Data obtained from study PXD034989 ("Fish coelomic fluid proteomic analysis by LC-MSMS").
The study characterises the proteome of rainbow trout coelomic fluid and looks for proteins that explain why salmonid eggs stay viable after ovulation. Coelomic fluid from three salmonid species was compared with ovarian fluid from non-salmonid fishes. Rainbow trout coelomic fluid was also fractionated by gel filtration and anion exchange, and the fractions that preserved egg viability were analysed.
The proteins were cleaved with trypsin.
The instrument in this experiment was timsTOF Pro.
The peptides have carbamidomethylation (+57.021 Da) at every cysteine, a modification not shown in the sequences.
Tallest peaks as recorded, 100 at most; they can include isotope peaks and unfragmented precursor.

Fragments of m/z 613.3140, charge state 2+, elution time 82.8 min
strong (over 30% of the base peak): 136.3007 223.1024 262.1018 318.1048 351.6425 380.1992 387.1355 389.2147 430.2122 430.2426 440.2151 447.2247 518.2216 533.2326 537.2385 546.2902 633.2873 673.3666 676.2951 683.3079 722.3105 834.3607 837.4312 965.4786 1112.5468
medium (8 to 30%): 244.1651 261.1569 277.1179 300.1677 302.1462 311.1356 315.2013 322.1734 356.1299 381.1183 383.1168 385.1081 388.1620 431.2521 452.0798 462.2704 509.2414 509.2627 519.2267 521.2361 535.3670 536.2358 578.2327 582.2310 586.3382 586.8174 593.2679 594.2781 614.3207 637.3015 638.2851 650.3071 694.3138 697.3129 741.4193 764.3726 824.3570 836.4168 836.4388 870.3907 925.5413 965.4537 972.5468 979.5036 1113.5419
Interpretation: IFEYSGVWPK (confident)
Formula: C61H84N12O15
Monoisotopic mass: 1224.6179 Da
Error: -3.6 ppm
Share of listed intensity explained: 18%
Cleavages seen: 8 of 9
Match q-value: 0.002
Residues the ladder does not order: P9-K10
Peak annotations: y2 = 244.1651, b2 = 261.1569, y3 = 430.2426, y5 = 586.3382, y6 = 673.3666, b6 = 697.3129, y7 = 836.4388, y8 = 965.4786, y9 = 1112.5468, y9+i = 1113.5419